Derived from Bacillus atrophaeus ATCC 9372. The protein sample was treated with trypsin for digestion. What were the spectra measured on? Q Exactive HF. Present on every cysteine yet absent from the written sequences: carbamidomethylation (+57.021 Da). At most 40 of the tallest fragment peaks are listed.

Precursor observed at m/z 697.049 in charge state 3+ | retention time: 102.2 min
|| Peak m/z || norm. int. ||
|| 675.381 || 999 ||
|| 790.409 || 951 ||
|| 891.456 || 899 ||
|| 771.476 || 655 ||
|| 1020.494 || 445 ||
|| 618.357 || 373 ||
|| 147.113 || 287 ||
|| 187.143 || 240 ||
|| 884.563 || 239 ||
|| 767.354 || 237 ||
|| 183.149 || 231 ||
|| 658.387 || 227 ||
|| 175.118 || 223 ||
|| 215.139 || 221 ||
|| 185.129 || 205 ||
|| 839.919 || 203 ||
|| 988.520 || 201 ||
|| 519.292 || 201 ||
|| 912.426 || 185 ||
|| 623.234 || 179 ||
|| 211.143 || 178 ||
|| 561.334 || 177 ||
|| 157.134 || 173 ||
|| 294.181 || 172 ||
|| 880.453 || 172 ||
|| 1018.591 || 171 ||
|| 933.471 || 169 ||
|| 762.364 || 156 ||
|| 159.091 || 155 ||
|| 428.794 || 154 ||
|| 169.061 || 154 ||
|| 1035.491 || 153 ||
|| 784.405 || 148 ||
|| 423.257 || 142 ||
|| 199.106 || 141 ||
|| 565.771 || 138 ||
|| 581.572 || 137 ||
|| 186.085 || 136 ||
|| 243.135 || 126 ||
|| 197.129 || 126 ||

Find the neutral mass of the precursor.
Computed: 2088.125 Da. Method: (m/z − 1.00728) × 3.

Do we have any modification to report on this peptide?
Yes, the peptide has deamidation on N13.

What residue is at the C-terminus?
The residue is lysine (K).

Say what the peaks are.
y1 = 147.113, a2 = 183.149, internal GQ = 186.085, b2 = 211.143, y2 = 294.181, y11-H2O++ = 565.771, y6 = 618.357, internal PLKYGV = 658.387, y7 = 675.381, b7 = 771.476, y8 = 790.409, b8 = 884.563, y9 = 891.456, y19++ = 988.520, y10 = 1020.494

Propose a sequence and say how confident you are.
IPLKYGVIGQETN(+0.98)GPGGLFK, high